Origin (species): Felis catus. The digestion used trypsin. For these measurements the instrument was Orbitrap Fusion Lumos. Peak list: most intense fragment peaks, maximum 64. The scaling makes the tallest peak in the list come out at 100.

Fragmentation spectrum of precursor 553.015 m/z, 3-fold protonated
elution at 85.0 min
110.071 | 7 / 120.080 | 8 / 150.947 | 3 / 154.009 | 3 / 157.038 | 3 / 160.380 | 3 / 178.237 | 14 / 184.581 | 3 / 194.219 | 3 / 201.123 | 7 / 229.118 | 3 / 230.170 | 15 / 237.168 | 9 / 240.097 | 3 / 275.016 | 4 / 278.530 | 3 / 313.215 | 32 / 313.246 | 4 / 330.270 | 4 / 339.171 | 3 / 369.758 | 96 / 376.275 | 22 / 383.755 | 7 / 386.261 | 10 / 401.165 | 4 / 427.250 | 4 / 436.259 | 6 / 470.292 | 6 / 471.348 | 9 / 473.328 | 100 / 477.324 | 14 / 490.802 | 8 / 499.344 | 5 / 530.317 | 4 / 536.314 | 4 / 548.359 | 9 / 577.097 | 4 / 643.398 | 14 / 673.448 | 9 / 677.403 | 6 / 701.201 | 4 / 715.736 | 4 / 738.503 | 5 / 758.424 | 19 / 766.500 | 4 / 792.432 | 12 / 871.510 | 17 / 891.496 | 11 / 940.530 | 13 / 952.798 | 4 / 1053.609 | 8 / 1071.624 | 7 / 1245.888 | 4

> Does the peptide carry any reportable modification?
Yes. Modification(s): a TMT 6/10/11-plex tag on K2 and a TMT 6/10/11-plex tag on K11.

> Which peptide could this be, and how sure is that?
IK[TMT6plex]GDLDISIPK[TMT6plex] 98%

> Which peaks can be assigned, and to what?
tag ion (230.17), y2 2+ (237.17), y1 (376.28), int GDLD (401.17), b6-H2O 2+ (427.25), b6 2+ (436.26), b2 (471.35), y2 (473.33), int K[TMT6plex]GD (530.32), b8 2+ (536.31), b4 (643.40), y4 (673.45), b6 (871.51), b8-H2O (1053.61), b8 (1071.62)

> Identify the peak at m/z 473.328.
It is y2 at m/z 473.328: the last 2 residues (PK), charge 1+.